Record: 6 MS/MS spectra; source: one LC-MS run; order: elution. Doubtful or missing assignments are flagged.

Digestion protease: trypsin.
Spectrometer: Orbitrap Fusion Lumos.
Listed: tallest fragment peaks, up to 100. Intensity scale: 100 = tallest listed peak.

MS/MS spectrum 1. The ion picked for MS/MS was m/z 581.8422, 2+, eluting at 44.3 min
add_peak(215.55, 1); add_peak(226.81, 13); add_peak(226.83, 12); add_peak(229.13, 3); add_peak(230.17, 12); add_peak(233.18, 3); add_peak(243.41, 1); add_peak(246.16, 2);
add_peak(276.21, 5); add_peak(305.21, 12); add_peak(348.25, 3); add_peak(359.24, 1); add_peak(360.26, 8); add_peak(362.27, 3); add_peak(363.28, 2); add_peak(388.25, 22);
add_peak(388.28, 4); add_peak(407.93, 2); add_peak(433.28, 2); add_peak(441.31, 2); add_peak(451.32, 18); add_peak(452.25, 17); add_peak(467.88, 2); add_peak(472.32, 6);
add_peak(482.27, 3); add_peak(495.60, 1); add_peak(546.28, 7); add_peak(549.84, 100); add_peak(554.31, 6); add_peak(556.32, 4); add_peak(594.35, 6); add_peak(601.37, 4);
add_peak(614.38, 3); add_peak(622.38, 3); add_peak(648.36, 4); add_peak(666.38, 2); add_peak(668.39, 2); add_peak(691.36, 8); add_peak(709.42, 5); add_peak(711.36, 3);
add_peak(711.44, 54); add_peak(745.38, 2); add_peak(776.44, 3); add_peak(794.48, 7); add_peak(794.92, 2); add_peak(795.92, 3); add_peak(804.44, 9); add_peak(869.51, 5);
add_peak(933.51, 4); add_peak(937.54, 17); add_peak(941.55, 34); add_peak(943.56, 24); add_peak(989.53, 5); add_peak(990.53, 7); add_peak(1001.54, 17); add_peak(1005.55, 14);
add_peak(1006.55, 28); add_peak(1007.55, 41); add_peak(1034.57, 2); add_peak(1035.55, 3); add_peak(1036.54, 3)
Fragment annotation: 305.21 [tag ion]; 804.44 [b4]; 691.36 [b3]; 472.32 [y4]; 601.37 [y5]; 229.13 [y2-NH3]; 776.44 [a4]; 433.28 [b1]; 246.16 [y2]; 359.24 [y3]
Match: [TMTpro]-QEELIAR
Confidence: moderate
Precursor neutral mass: 1161.670 Da

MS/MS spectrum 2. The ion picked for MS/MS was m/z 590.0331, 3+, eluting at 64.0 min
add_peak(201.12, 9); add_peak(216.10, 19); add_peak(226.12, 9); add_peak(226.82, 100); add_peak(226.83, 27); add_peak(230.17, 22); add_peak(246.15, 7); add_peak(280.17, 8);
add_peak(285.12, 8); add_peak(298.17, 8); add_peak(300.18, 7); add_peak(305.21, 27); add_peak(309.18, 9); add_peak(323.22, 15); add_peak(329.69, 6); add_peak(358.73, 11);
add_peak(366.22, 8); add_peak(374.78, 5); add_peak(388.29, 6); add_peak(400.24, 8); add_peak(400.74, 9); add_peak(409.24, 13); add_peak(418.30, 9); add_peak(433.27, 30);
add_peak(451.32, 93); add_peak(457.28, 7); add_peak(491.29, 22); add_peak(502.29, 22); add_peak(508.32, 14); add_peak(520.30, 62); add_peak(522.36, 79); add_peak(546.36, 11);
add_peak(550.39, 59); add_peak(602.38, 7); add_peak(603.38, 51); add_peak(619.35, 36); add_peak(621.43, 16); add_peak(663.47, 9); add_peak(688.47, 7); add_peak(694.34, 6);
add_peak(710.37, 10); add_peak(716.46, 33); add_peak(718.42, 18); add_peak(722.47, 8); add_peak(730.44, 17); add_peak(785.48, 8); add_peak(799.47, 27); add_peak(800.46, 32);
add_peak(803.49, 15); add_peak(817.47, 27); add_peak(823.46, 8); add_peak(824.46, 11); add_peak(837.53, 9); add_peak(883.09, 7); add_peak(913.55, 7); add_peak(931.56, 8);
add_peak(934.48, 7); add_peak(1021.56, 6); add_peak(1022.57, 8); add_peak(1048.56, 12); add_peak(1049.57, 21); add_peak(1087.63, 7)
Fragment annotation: 451.32 [y1]; 550.39 [y2]; 603.38 [b3]; 716.46 [b4]; 433.27 [b1]; 305.21 [tag ion]; 803.49 [b5]; 546.36 [b2]; 663.47 [y3]; 837.53 [y5]; 785.48 [b5-H2O]; 931.56 [b6]; 913.55 [b6-H2O]; 688.47 [a4]
Match: [TMTpro]-QLGISQSSIVK[TMTpro]
Confidence: very high
PTMs: a TMTpro tag on the N-terminus and a TMTpro tag on K11 | Share of listed intensity explained: 31% | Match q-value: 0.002 | Precursor neutral mass: 1767.077 Da

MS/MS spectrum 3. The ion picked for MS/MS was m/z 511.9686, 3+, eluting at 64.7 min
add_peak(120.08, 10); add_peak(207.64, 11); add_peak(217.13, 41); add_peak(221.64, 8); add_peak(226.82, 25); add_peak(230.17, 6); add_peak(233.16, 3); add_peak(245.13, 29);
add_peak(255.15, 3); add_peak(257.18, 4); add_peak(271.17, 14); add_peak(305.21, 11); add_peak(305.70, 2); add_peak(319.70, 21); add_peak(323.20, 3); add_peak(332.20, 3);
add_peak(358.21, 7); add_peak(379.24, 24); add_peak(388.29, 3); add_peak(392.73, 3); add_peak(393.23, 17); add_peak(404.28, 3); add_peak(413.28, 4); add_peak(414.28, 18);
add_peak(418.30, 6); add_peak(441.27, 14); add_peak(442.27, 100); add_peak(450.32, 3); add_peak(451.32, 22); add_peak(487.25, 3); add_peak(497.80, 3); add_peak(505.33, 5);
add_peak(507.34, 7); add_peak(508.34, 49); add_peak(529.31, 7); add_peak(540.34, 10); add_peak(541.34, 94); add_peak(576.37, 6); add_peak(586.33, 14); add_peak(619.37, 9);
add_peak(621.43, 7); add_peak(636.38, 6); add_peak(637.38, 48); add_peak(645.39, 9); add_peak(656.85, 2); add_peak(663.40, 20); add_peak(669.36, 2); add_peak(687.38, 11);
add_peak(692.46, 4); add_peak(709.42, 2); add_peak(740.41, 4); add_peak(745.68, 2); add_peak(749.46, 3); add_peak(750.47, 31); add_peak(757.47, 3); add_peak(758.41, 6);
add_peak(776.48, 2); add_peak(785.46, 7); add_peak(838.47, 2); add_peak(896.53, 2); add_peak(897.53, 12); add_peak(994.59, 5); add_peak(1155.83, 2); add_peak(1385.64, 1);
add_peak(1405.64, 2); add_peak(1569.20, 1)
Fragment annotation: 663.40 [b4]; 586.33 [y6]; 305.21 [tag ion]; 687.38 [y7]; 645.39 [b4-H2O]; 529.31 [y5]; 576.37 [b3]; 418.30 [b1]; 758.41 [y8]; 505.33 [b2]; 740.41 [y8-H2O]; 255.15 [y2-NH3]; 669.36 [y7-H2O]; 776.48 [b5]
Match: [TMTpro]-LSASLATGGLSPR
Confidence: high
PTMs: a TMTpro tag on the N-terminus | Share of listed intensity explained: 13% | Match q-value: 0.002 | Precursor neutral mass: 1532.884 Da
Likely also present: [TMTpro]-HVPFLEGK[TMTpro] (3+, m/z 512.31): 451.32 [y1]; 508.34 [y2]; 541.34 [b2]; 637.38 [y3]; 750.47 [y4]; 785.46 [b4]; 897.53 [y5]; 994.59 [y6]

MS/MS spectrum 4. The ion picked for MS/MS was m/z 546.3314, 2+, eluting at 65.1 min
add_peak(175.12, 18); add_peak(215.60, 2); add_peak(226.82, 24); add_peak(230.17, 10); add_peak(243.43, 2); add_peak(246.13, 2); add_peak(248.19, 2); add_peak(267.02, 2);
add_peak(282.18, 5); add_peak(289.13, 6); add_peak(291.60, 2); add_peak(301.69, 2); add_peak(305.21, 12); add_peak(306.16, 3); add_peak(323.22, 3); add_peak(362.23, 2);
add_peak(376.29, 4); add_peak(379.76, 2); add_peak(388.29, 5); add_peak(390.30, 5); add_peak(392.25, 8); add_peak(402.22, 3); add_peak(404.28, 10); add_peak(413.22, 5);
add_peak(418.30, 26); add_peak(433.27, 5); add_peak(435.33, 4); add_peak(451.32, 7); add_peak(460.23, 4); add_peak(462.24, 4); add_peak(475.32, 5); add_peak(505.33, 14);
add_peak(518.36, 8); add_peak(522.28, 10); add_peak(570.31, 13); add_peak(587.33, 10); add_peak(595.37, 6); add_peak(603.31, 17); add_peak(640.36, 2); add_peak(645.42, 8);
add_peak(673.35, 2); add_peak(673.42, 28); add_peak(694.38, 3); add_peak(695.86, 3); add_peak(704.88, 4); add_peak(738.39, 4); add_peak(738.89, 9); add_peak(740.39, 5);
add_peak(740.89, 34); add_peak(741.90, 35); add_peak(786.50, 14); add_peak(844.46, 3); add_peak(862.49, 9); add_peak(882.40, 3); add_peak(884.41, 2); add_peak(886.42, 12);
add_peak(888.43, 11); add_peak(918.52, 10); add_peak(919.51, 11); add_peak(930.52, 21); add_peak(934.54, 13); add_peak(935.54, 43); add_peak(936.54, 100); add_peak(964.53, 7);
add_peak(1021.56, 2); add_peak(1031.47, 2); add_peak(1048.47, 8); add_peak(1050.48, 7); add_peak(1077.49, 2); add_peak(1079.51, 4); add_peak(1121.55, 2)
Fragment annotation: 673.42 [b4]; 175.12 [y1]; 505.33 [b2]; 786.50 [b5]; 570.31 [y5-NH3]; 305.21 [tag ion]; 587.33 [y5]; 392.25 [b1]; 645.42 [a4]; 289.13 [y2-NH3]; 402.22 [y3-NH3]; 306.16 [y2]
Match: [TMTpro]-SLPALMR
Confidence: low
Precursor neutral mass: 1090.648 Da

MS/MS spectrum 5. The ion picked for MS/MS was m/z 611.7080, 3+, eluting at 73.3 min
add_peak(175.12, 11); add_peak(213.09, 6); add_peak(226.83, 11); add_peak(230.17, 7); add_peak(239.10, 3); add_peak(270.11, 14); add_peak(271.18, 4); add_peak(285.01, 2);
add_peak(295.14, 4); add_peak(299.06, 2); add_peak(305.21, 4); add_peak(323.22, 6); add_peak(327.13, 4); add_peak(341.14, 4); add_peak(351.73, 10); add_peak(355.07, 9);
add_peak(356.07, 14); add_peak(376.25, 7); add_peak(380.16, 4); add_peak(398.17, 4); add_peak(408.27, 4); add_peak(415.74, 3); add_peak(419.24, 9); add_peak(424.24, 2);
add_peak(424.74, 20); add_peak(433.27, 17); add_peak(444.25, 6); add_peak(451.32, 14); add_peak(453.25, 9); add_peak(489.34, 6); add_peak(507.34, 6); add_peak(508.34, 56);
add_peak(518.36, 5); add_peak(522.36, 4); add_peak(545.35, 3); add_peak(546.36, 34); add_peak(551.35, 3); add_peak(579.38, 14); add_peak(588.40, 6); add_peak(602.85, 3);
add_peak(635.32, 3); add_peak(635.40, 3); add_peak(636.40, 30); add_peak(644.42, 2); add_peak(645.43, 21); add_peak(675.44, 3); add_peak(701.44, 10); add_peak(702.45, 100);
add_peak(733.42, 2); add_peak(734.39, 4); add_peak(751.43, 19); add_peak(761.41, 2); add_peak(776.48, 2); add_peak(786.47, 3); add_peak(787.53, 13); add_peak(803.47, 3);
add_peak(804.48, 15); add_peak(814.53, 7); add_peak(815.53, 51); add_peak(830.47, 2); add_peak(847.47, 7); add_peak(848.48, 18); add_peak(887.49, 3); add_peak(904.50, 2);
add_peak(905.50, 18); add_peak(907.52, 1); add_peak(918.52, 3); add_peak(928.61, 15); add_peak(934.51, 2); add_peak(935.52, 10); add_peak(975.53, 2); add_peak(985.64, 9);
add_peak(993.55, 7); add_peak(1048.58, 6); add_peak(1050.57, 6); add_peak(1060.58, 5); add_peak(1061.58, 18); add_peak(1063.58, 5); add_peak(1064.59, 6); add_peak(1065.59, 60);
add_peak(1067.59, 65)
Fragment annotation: 702.45 [b5]; 508.34 [y2]; 815.53 [b6]; 546.36 [b3]; 636.40 [y4]; 645.43 [b4]; 433.27 [b2]; 928.61 [b7]; 451.32 [y1]; 579.38 [y3]; 787.53 [a6]; 985.64 [b8]; 444.25 [y7-NH3^2]; 518.36 [a3]; 305.21 [tag ion]; 415.74 [y6-NH3^2]; 887.49 [y7-NH3]; 733.42 [y5-NH3]; 830.47 [y6-NH3]
Match: [TMTpro]-GAIVGIIGPNGAGK[TMTpro] selected as M+1
Confidence: high
PTMs: a TMTpro tag on the N-terminus and a TMTpro tag on K14 | Share of listed intensity explained: 43% | Precursor neutral mass: 1832.102 Da (M+1 peak)
Likely also present: [TMTpro]-ALVSEMLR (2+, m/z 611.86): 175.12 [y1]; 419.24 [y3]; 489.34 [b2]; 588.40 [b3]; 635.32 [y5]; 675.44 [b4]; 734.39 [y6]; 804.48 [b5]; 847.47 [y7]; 935.52 [b6]

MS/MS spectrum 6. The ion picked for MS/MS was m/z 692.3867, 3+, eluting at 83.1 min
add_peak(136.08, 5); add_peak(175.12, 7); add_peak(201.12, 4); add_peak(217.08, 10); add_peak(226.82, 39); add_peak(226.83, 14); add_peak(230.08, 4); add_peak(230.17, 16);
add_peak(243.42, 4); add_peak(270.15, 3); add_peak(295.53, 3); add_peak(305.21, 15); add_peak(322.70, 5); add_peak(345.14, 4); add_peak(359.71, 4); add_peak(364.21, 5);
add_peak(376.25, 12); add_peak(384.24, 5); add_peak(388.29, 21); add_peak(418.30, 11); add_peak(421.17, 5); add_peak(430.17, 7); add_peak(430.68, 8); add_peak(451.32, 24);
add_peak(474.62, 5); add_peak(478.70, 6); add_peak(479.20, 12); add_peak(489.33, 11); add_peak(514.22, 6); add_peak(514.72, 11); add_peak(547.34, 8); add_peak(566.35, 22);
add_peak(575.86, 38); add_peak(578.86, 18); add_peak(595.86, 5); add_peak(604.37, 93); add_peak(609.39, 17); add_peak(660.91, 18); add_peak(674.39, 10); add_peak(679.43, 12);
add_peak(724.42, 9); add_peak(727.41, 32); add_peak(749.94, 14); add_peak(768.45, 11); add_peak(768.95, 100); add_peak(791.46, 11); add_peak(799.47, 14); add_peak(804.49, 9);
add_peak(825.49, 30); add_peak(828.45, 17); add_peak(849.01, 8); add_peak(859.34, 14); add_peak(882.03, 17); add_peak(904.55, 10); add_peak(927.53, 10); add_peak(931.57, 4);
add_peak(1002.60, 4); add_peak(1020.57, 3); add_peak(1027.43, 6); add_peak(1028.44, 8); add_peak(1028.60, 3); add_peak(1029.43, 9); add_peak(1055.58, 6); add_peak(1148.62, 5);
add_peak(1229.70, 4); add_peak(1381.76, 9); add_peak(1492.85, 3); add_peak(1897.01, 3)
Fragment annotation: 727.41 [y7]; 828.45 [y8]; 305.21 [tag ion]; 418.30 [b1]; 927.53 [y9]; 804.49 [b4]; 175.12 [y1]; 1055.58 [y10]; 1148.62 [b7]; 364.21 [y7^2]; 345.14 [internal-SEQ]; 270.15 [internal-TPA]; 1020.57 [b6]
Match: [TMTpro]-LWSLSEQVTPAVGVER
Confidence: high
PTMs: a TMTpro tag on the N-terminus | Share of listed intensity explained: 14% | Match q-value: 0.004 | Precursor neutral mass: 2074.138 Da